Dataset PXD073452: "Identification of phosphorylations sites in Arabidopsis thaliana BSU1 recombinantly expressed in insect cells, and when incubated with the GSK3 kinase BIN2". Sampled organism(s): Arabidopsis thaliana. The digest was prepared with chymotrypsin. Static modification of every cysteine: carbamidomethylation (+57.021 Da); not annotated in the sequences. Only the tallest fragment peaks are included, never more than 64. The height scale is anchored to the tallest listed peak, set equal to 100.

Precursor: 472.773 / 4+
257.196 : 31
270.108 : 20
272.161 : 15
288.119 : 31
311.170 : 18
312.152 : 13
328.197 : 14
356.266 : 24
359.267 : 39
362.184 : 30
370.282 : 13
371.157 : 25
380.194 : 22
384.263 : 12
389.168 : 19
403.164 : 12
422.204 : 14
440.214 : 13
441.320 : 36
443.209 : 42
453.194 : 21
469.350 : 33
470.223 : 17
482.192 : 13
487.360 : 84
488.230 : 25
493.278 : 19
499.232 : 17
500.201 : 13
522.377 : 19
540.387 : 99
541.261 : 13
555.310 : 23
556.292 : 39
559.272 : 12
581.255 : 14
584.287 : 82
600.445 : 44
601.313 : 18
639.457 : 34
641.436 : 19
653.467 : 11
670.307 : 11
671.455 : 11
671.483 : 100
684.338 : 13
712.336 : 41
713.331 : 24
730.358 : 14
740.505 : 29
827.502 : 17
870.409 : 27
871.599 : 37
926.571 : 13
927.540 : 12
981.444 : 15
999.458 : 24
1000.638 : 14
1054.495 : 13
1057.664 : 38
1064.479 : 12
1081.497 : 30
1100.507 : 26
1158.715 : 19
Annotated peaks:
359.27: y3 +KVL
487.36: y4 +K
600.45: y5 +I
671.48: y6 +A
871.60: y8 +TV
1000.64: y9 +E
1057.66: y10 +G
1158.72: y11 +T
328.20: b3 +QAK
488.23: b4 +C
601.31: b5 +L
730.36: b6 +E
469.35: y4-18
311.17: b3-17
470.22: b4-18
584.29: b5-17
713.33: b6-17
870.41: b8-18
999.46: b9-18
1100.51: b10-18
257.20: internal-KK
270.11: internal-ETG-18
272.16: internal-TVA
288.12: internal-ETG
356.27: internal-KKV
370.28: internal-IKK
389.17: internal-TGET
403.16: internal-CLE
441.32: internal-AIKK
Top candidate: QAKCLETGETVAIKKVL
Conf.: confident, 99%
Chemical formula: C82H146N22O26S; Theoretical neutral mass: 1887.0499 Da; Intensity explained: 54%; Order not fixed by the main ion series: Q1-K3, T10-V11, K15-L17